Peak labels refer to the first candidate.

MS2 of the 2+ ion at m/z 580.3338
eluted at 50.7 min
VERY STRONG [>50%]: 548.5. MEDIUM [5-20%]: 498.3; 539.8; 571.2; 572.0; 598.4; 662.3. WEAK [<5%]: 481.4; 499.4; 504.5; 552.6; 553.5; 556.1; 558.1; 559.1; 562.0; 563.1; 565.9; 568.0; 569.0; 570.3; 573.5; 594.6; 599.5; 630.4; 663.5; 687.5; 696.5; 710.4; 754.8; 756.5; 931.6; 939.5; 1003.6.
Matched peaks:
| m/z | ion |
|---|---|
| 662.3 | y5 |
| 498.3 | b4 |
| 571.2 | p-18(2+) |
| 499.4 | b4+i |
| 663.5 | y5+i |
Best hit: RIIDIVM[Oxidation]QR
Chance of being right: 0.90
Modified residues: oxidation on M7 | Elemental formula: C49H90N16O14S | Calculated mass: 1158.6543 Da | Error: -1.1 ppm | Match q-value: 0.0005

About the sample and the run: The study's record names Mus musculus and Rattus norvegicus. The study characterises the subunit composition and interactomes of native TRPC channel complexes in rodent brain by affinity purification of solubilised plasma membrane fractions with TRPC isoform-specific antibodies, followed by LC-MS/MS. Purifications from rat and mouse brain use different detergents, and purifications from TRPC knockout mouse brains serve as specificity controls. Proteins were proteolysed with trypsin. Expect fragment mass errors of up to 0.5 m/z.